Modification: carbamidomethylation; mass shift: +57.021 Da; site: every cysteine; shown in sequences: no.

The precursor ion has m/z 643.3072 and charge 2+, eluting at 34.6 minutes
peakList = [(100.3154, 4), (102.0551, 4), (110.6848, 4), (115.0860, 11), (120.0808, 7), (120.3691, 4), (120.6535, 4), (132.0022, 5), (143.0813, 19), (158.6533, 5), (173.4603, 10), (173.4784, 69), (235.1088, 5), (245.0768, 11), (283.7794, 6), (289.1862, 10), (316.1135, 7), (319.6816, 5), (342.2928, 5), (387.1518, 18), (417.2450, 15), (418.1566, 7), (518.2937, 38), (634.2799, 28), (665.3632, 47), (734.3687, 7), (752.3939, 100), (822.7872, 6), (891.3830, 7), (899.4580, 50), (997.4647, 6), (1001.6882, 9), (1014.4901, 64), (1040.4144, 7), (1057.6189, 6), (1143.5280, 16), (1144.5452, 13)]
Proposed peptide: AAEDFSFTGAAAK
Chance of being right: 0.99
Alternative assignments: none
Modifications: none
Matched intensity: 67%
Source protein: Eukaryotic translation initiation factor 3 30 kDa subunit (tif310, B6K824)
Protein positions: 13-25
Protein's organism: Schizosaccharomyces japonicus
Measured neutral mass: 1284.600 Da
Fragment matches: 102.0551 E immonium | 115.0860 a2+ | 120.0808 F immonium | 143.0813 b2+ | 235.1088 int(FS) | 245.0768 int(ED) | 289.1862 y3+ | 316.1135 int(AED) | 387.1518 b4+ | 417.2450 y5+ | 518.2937 y6+ | 665.3632 y7+ | 752.3939 y8+ | 899.4580 y9+ | 997.4647 y10-NH3+ | 1014.4901 y10+ | 1143.5280 y11+

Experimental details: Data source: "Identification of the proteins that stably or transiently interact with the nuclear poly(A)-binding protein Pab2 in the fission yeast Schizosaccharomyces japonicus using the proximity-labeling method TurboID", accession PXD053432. Taxonomy: Schizosaccharomyces japonicus. Conditions of this sample: material: vegetative cells; genotype: Pab2-TurboID fusion; treatment: bait: Pab2-TurboID proximity labeling; extract: streptavidin enrichment of biotinylated proteins. The digesting enzyme was trypsin. How were the spectra acquired? On Orbitrap Fusion, using HCD.